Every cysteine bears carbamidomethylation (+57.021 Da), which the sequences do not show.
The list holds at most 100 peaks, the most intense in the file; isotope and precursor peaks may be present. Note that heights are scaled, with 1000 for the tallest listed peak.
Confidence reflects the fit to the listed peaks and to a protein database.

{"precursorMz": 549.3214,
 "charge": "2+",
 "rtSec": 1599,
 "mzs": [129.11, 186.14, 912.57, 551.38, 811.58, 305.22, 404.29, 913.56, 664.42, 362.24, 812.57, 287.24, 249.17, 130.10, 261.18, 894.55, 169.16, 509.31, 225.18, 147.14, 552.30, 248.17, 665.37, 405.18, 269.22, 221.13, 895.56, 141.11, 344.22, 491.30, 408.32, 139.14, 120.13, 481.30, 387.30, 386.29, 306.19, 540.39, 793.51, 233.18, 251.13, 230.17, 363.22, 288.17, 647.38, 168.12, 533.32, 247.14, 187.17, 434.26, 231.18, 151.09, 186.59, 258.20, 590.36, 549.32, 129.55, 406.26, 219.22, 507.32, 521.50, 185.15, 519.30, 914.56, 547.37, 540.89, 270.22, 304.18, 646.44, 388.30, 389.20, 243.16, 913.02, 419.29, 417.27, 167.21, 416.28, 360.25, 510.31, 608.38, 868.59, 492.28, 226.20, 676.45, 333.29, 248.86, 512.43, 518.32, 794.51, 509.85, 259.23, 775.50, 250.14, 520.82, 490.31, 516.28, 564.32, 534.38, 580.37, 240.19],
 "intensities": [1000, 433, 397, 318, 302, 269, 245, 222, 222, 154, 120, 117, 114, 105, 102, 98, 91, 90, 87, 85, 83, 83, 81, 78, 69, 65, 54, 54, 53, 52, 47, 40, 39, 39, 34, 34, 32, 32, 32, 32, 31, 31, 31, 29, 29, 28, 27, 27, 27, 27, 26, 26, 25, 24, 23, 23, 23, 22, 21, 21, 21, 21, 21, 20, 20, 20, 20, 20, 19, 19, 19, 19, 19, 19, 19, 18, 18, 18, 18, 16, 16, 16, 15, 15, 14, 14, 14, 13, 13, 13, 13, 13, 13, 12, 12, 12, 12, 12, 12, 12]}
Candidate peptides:
* GKTFLFVGTK, 99%
Chemical formula: C53H84N12O13
Calculated monoisotopic mass: 1096.6281 Da
Error: +0.2 ppm
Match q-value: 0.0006
Neutral mass: 1096.628 Da
Residues whose order the peaks leave open: G1-K2
Fragment matches: 147.14 (y1); 248.17 (y2); 305.22 (y3); 404.29 (y4); 551.38 (y5); 664.42 (y6); 811.58 (y7); 912.57 (y8); 186.14 (b2); 287.24 (b3); 434.26 (b4); 129.11 (y1-H2O); 230.17 (y2-H2O); 386.29 (y4-H2O); 387.30 (y4-NH3); 533.32 (y5-H2O); 647.38 (y6-NH3); 894.55 (y8-H2O); 168.12 (b2-H2O); 169.16 (b2-NH3); 269.22 (b3-H2O); 540.39 (parent-H2O++); 120.13 (immonium F); 405.18 (y4 isotope); 552.30 (y5 isotope); 665.37 (y6 isotope); 812.57 (y7 isotope)

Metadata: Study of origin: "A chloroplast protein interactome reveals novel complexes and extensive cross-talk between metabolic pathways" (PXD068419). This sample is of Chlamydomonas reinhardtii origin. Recorded for this sample: material: cells; genotype: expressing Venus-3xFLAG-tagged chloroplast protein; treatment: anti-FLAG affinity purification; medium: TP medium, air bubbling, 150 umol photons m-2 s-1 light; extract: FLAG pull-down eluate, in-gel tryptic digest. The protein sample was treated with trypsin for digestion. Instrument = Orbitrap Fusion Lumos. Fragment masses are of low resolution, good to about 0.5 m/z.